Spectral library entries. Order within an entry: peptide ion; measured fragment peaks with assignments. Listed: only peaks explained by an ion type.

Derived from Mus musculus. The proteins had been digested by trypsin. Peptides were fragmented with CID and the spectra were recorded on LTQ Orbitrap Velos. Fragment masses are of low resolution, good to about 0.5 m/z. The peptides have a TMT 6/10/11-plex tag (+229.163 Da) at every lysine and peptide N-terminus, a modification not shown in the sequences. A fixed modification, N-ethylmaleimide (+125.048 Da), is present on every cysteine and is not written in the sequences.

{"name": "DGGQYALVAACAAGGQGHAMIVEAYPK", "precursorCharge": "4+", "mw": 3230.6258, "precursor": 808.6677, "mz_values": [376.36,473.33,474.39,636.48,637.36,707.48,773.46,836.48,935.73,936.85,1026.92,1092.67,1149.23,1198.75,1298.63], "intensity_values": [6.6,100.0,18.8,29.3,13.7,8.3,12.9,7.3,7.1,5.2,7.2,72.0,71.0,24.3,10.2], "annotation": ["y1","y2","y2 isotope","y3","y3 isotope","y4","b13^2+","y5","y6","y6 isotope","b19^2+","b20^2+","b21^2+","b22^2+","b24^2+"]}
Conf.: very strong, 99%

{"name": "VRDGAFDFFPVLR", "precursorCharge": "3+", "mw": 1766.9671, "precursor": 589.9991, "mz_values": [175.10,271.20,300.77,447.11,484.31,495.76,569.49,572.28,631.40,632.44,640.39,691.53,711.38,741.02,778.43,779.44,797.51,875.46,876.51,893.45,894.49,990.43,1040.47,1137.47,1168.55,1284.54], "intensity_values": [2.7,2.3,8.9,9.4,26.0,100.0,19.0,4.6,10.8,2.0,2.3,16.0,11.3,33.6,49.2,9.8,14.3,2.9,1.4,7.3,1.5,2.8,2.1,2.3,3.8,4.4], "annotation": ["y1","y2-17","b3^2+","y7^2+","y4","b7^2+","b8^2+","a3","y5","y5 isotope","b4-17","b10^2+","b5-17 or y12-18^2+","b11^2+","y6","y6 isotope","b12^2+","b6","b6 isotope","y7","y7 isotope","b7","y8","b8","y10","b9"]}
Conf.: very strong, 99%